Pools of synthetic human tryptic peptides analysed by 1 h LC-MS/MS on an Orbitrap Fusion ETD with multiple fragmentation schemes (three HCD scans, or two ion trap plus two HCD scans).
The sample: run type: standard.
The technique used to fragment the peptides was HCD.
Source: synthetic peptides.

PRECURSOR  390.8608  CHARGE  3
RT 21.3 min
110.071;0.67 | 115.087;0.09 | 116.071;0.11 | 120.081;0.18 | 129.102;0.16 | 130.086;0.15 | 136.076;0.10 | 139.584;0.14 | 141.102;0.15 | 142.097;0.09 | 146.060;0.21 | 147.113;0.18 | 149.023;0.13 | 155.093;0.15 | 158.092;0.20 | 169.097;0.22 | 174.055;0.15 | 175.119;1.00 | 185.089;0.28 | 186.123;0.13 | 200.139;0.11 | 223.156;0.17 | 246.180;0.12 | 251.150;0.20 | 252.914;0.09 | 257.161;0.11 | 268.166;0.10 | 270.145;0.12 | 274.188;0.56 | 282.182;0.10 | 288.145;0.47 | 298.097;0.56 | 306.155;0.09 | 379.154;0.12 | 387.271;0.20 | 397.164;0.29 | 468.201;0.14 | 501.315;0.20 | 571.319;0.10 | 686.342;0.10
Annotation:
| m/z | ion |
|---|---|
| 175.119 | y1 |
| 274.188 | y2 |
| 387.271 | y3 |
| 501.315 | y4 |
| 298.097 | b2 |
| 397.164 | b3 |
| 468.201 | b4 |
| 158.092 | y1-NH3 |
| 257.161 | y2-NH3 |
| 571.319 | y5-NH3 |
| 686.342 | y6-NH3 |
| 379.154 | b3-H2O |
| 110.071 | immonium H |
Matches:
1. HC[Carbamidomethyl]VADSNIVR 0.99
Mods: carbamidomethylation on C2 | Formula: C47H79N17O16S | Monoisotopic mass: 1169.5611 Da | Share of listed intensity explained: 50% | Order not fixed by the main ion series: H1-C2, D5-S6